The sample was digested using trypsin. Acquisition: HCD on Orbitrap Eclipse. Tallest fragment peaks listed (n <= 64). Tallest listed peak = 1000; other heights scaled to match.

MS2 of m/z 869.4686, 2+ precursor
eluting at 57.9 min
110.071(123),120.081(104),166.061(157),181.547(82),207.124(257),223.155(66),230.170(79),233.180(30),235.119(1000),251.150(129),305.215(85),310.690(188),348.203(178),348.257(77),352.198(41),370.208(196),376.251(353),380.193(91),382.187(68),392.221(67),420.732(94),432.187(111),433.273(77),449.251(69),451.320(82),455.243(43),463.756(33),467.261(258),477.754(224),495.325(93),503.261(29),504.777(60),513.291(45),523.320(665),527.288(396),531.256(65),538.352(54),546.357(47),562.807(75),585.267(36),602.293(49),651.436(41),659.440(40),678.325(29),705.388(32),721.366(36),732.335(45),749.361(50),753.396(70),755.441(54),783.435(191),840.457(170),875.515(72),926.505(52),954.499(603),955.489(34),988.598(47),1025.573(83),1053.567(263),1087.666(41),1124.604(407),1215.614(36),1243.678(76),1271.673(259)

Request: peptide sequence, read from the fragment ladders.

The precursor sits at m/z 869.4686 with charge 2+, so the neutral mass is 1736.923 Da.

y-ion ladder, read starting at the C-terminus, from H2O plus a proton (19.018):
y ion 370.208: +351.190 = a gap, not read here
y ion 467.261: +97.053 = P
y ion 1215.614: +748.353 = a gap, not read here
Spacing between the final y ion and MH+: 522.32 = a gap consistent with A + F, after taking off the terminal +304.21

Stepping through the b ions from the N-terminus, beginning from a proton (1.007):
b1 376.251: +375.244 = A with the terminal +304.21
b2 523.320: +147.069 = F
b4 783.435: +260.115 = a gap consistent with L/I + M(+15.99), or P + Y
b5 840.457: +57.022 = G
b6 954.499: +114.042 = N
b7 1053.567: +99.068 = V
b8 1124.604: +71.037 = A
b9 1271.673: +147.069 = F

These singly charged ions give only part of the sequence: (+304.21)-AF[260.115]GNVAFP[351.190].

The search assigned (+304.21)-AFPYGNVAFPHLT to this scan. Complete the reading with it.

260.115: PY, 260.116 by calculation
351.190: HLT, 351.191 by calculation
Total: 1736.921 Da calculated, 1736.923 Da from the precursor.

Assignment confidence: 0.99
Ion assignments: 110.071 = imm. H, 120.081 = imm. F, 207.124 = int. PH-CO, 223.155 = int. HL-CO, 235.119 = int. PH, 251.150 = int. HL, 305.215 = intact tag, 348.203 = int. PHL, 348.257 = a1, 352.198 = y3-H2O, 370.208 = y3, 376.251 = b1, 382.187 = int. FPH, 432.187 = int. PYGN, 449.251 = y4-H2O, 467.261 = y4, 495.325 = a2, 523.320 = b2, 531.256 = int. PYGNV, 602.293 = int. PYGNVA, 753.396 = b11^2+, 755.441 = a4, 783.435 = b4, 840.457 = b5, 926.505 = a6, 954.499 = b6, 1025.573 = a7, 1053.567 = b7, 1124.604 = b8, 1215.614 = y11, 1243.678 = a9, 1271.673 = b9